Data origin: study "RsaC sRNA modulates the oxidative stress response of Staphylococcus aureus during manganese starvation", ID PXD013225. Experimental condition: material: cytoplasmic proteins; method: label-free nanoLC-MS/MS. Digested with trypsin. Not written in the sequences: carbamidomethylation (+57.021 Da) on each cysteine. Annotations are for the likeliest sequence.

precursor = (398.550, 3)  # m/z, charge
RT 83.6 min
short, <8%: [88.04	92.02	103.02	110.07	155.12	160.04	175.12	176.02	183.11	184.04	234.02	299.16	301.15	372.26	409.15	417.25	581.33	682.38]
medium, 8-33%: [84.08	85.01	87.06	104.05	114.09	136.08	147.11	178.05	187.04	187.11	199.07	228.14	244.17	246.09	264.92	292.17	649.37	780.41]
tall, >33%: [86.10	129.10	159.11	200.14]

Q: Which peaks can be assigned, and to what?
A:
- K-NH3 immonium, 84.08
- L/I immonium, 86.10
- N immonium, 87.06
- M immonium, 104.05
- y1-H2O, 129.10
- Y immonium, 136.08
- y1, 147.11
- a2, 159.11
- b2, 187.11
- NI-CO internal, 200.14
- NI internal, 228.14
- y2, 244.17
- MN internal, 246.09
- YK internal, 292.17
- b3, 301.15
- y3, 372.26
- MNY internal, 409.15
- y5, 649.37
- y6, 780.41

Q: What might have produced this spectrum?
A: SVNIMNYKPK (0.99)